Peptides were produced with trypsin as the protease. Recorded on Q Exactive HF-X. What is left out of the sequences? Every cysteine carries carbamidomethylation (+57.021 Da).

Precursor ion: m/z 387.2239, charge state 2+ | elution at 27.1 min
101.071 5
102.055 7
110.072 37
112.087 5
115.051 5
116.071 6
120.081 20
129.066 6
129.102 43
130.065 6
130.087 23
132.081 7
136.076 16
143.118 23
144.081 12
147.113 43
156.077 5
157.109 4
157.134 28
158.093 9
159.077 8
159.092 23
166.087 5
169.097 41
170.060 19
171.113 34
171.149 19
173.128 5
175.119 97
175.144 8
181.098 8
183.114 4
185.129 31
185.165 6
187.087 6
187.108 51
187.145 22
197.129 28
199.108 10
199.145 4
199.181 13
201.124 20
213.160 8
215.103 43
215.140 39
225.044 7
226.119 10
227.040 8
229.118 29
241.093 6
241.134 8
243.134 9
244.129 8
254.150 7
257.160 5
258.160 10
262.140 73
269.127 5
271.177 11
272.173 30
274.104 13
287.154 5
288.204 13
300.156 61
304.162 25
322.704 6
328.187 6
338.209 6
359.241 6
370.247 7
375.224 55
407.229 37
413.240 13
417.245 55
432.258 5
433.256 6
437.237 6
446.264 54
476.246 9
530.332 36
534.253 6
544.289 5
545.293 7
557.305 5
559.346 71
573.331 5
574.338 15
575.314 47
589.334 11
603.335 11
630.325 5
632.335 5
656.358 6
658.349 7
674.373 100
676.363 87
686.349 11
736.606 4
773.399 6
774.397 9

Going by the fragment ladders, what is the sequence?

Precursor: m/z 387.2239; charge: 2+; neutral mass: 772.433 Da.

y ladder as read from the C-terminus, with water plus a proton (19.018) as the base:
y1 147.113: +128.095 = K
y2 262.140: +115.027 = D
y3 375.224: +113.084 = L/I
y4 446.264: +71.040 = A
y5 559.346: +113.082 = L/I
y6 674.373: +115.027 = D
How far from the last y ion to MH+? 99.07 = V

In the b series, reading runs from the N-terminus and begins at a proton (1.007):
b2 215.103: +214.096 = possibly D + V (order not shown)
b3 328.187: +113.084 = L/I

The spectrum matches VDLALDK, whose calculated mass is 772.433 Da. The mass differences alone cannot distinguish L from I.

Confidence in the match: 0.99
Peaks accounted for: y1 147.113; y2 262.140; y3 375.224; y4 446.264; y5 559.346; y6 674.373; b2 215.103; b3 328.187; y1-H2O 129.102; y1-NH3 130.087; y2-H2O 244.129; y6-H2O 656.358; a2 187.108; int(DLA) 300.156; int(DLAL) 413.240